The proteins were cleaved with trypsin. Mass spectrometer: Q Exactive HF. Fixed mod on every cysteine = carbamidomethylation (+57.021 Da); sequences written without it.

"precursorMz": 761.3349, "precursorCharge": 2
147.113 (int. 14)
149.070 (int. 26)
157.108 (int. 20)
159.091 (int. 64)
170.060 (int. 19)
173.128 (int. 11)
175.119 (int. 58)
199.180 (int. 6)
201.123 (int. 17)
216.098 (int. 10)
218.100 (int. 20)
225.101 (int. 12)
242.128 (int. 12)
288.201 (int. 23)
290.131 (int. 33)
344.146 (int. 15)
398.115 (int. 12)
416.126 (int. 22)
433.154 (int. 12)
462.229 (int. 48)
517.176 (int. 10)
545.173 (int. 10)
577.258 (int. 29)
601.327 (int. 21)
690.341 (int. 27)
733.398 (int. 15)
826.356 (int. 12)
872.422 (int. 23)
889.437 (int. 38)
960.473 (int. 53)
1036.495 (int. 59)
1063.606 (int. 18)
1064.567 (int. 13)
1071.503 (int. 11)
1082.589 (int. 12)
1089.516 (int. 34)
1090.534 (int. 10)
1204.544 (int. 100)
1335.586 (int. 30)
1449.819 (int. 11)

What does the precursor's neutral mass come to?
With 1.00728 as the proton mass, (m/z − 1.00728) × 2 = 1520.655 Da.

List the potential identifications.
WMDEAQALDTADR (near certain, 99%)

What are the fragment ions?
157.108  y_1-H2O
159.091  Imm-W
175.119  y_1
290.131  a_2
433.154  b_3
462.229  y_4
577.258  y_5
690.341  y_6
889.437  y_8
960.473  y_9
1071.503  y_10-H2O
1089.516  y_10
1204.544  y_11
1335.586  y_12

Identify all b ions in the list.
b3.

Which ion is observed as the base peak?
m/z 1204.544: y_11, the last 11 residues (DEAQALDTADR), charge 1+.

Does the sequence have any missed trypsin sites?
The peptide contains none.